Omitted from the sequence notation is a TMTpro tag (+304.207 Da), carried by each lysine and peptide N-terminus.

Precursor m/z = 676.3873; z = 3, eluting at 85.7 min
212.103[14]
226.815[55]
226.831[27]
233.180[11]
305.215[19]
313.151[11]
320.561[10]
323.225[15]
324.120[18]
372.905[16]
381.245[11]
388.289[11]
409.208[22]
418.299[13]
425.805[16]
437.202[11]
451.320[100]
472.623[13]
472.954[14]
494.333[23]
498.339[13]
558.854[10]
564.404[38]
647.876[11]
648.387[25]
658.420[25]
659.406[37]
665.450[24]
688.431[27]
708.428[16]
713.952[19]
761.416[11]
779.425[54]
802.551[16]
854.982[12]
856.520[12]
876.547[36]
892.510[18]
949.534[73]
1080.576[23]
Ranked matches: {"IETMLGMAPNTLK": "very strong, 99%"}
Modifications: only the fixed ones
Chemical formula: C77[13C]14H157N17[15N]4O25S2
Error: -2.5 ppm
Intensity explained: 51%
Bonds covered: 10 of 12
Neutral mass: 2026.140 Da
Residues whose order the peaks leave open: E2-T3, P9-N10
Fragment annotation: 212.103 is internal-PN, 305.215 is intact tag, 313.151 is internal-PNT, 381.245 is y4-H2O²⁺, 418.299 is b1, 451.320 is y1, 564.404 is y2, 648.387 is b3, 665.450 is y3, 761.416 is b4-H2O, 779.425 is b4, 876.547 is y5, 892.510 is b5, 949.534 is b6, 1080.576 is b7

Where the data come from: Proteolytic enzyme: trypsin. Data acquired on Orbitrap Fusion Lumos.